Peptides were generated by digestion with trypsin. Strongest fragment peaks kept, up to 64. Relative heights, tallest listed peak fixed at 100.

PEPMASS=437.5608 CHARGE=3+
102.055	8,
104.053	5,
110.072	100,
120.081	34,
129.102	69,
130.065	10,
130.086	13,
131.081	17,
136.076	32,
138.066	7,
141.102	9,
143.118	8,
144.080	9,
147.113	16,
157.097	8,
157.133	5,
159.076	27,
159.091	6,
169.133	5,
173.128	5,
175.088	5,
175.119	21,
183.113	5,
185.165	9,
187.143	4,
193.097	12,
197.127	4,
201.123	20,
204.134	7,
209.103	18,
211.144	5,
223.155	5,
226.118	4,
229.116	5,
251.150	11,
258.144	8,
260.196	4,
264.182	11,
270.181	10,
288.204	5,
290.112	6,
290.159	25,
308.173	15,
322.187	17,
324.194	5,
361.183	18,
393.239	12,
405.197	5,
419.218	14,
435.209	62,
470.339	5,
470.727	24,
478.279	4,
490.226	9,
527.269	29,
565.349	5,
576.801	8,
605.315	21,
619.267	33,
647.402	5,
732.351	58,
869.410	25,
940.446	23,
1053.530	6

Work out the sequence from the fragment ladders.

Precursor m/z = 437.5608, charge = 3+, neutral mass = 1309.661 Da.

y series, C-terminal end first, starting from the mass of water plus a proton (19.018):
y1 175.119: +156.101 = R
y2 361.183: +186.064 = E(+57.02)
y3 490.226: +129.043 = E
y4 619.267: +129.041 = E
y5 732.351: +113.084 = L/I
y6 869.410: +137.059 = H
y7 940.446: +71.036 = A
y8 1053.530: +113.084 = L/I
The whole peptide (MH+) lies 257.14 above the last y ion, matching tentatively E + K, or R + T, order unknown

b series, read from the N-terminus, starting from a proton (1.007):
b2 159.076: +158.069 = tentatively A + S, or G + T, order unknown
b3 258.144: +99.068 = V

Partial sequence: <gap 158.069>VLAHLEEE(cam)R. L = Leu or Ile.

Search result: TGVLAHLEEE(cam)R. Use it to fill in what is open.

TG accounts for the 158.069 gap (calc. 158.069).
Calculated mass 1309.663 Da; observed 1309.661 Da.

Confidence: probable
Fragment assignments: 102.055 -> immonium E | 110.072 -> immonium H | 129.102 -> int. GV-CO | 131.081 -> a2 | 157.097 -> int. GV | 159.076 -> b2 | 175.119 -> y1 | 209.103 -> int. AH | 223.155 -> int. HL-CO | 251.150 -> int. HL | 258.144 -> b3 | 270.181 -> int. GVL | 322.187 -> int. LAH | 361.183 -> y2 | 435.209 -> y6²⁺ | 470.727 -> y7²⁺ | 490.226 -> y3 | 527.269 -> y8²⁺ | 576.801 -> y9²⁺ | 605.315 -> y10²⁺ | 619.267 -> y4 | 732.351 -> y5 | 869.410 -> y6 | 940.446 -> y7 | 1053.530 -> y8